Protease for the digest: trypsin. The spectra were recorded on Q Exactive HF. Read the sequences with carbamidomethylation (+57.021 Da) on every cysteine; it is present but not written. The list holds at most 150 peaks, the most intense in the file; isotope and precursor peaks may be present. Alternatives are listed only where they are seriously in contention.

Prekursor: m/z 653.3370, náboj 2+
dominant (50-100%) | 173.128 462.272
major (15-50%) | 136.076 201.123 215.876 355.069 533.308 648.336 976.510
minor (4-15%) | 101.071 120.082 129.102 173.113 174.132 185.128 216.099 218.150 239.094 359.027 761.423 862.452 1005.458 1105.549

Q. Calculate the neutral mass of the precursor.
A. Computed: 1304.659 Da. Method: (m/z − 1.00728) × 2.

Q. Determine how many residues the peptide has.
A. Number of residues: 12.

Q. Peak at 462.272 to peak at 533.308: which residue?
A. Subtraction gives 71.036, which matches the residue mass of alanine (A) (71.037).

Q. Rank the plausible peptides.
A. SLENTLDAPFAK
Estimated confidence: almost certain, 99%

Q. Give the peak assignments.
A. 120.08: immonium F, 129.10: y(1)-18, 173.13: a(2), 174.13: a(2)+i, 201.12: b(2), 216.10: internal NT, 218.15: y(2), 462.27: y(4), 533.31: y(5), 648.34: y(6), 761.42: y(7), 976.51: y(9), 1105.55: y(10)

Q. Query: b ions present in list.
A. b2.

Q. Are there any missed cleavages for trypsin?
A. None present.